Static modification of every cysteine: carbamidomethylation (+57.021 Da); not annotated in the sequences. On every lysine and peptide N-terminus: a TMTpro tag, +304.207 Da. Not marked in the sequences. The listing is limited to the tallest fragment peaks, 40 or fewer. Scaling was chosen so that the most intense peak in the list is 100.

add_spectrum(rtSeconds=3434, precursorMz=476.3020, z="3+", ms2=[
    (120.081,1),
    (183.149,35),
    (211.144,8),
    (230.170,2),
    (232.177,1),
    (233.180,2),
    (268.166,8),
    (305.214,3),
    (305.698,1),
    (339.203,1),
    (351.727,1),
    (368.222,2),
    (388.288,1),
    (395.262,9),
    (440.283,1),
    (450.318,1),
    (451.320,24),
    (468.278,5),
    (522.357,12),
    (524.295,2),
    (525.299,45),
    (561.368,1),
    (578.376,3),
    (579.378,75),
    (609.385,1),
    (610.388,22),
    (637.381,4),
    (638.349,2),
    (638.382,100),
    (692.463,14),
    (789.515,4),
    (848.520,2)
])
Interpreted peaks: 183.149 IP-CO internal; 211.144 IP internal; 268.166 GIP internal; 305.214 intact tag; 339.203 PIGA internal; 395.262 y5^2; 440.283 a1; 451.320 y1; 468.278 b1; 522.357 y2; 525.299 b2; 561.368 y3-H2O; 579.378 y3; 610.388 a3; 638.382 b3; 692.463 y4; 789.515 y5; 848.520 b5
Call: YGIPIGAK - firm, 99%
Chemical formula: C55[13C]14H113N11[15N]4O16 | Calculated monoisotopic mass: 1425.8841 Da | Precursor error: +0.1 ppm | Matched intensity: 94% | Bonds covered: 7 of 7 | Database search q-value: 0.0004 | Protein match: von Willebrand factor A domain-containing protein 8 (Vwa8, Q8CC88) | Protein positions: 1022-1029 | Species: Mus musculus

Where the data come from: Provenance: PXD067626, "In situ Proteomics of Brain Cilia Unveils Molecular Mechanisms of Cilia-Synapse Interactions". Sample species: Mus musculus. Sample details: extract: streptavidin-enriched biotinylated proteins; fraction: fraction 9. Enzyme: trypsin. For these spectra the fragmentation method was HCD.